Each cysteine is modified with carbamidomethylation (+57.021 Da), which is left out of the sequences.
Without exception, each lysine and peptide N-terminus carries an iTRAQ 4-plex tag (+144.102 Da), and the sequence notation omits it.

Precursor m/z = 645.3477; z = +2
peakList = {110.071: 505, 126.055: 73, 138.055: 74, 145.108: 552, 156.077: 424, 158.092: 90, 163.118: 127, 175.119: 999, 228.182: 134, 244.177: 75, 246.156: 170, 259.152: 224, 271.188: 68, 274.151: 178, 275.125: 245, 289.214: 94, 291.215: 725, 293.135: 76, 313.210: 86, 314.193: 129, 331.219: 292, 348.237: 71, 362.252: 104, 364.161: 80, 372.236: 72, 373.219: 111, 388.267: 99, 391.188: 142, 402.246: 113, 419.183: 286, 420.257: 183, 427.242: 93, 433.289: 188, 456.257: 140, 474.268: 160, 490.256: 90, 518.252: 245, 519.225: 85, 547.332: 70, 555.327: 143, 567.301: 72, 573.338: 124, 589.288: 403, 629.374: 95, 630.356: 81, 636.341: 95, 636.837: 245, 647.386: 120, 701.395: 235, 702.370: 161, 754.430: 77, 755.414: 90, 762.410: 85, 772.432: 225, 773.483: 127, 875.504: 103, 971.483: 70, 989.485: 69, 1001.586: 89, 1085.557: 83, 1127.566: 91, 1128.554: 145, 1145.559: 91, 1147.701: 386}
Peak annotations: intact tag 145.11, y(1)-NH3 158.09, y(1) 175.12, b(1) 259.15, y(2)-H2O 313.21, y(2)-NH3 314.19, y(2) 331.22, a(2) 391.19, b(2) 419.18, a(3) 490.26, b(3) 518.25, b(4) 589.29, p-H2O^2 636.34, p-NH3^2 636.84, y(6) 701.40, b(5) 702.37, y(7)-H2O 754.43, y(7) 772.43
Candidate: NCVAIAADRR
Match probability: 0.99
Modifications: only the fixed ones; Chemical formula: C49[13C]3H92N19[15N]O16S; Theoretical neutral mass: 1288.6792 Da; Cleavages seen: 7 of 9; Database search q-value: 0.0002; Species: Mus musculus; Neutral mass: 1288.681 Da; Order not shown by the fragments: A6-D8

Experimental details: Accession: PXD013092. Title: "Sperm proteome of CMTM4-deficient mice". Organism of origin: Mus musculus. Conditions of this sample: material: sperm; itraq mix: Cmtm4 knockout and wild type. The protease used was trypsin. Which instrument? Q Exactive.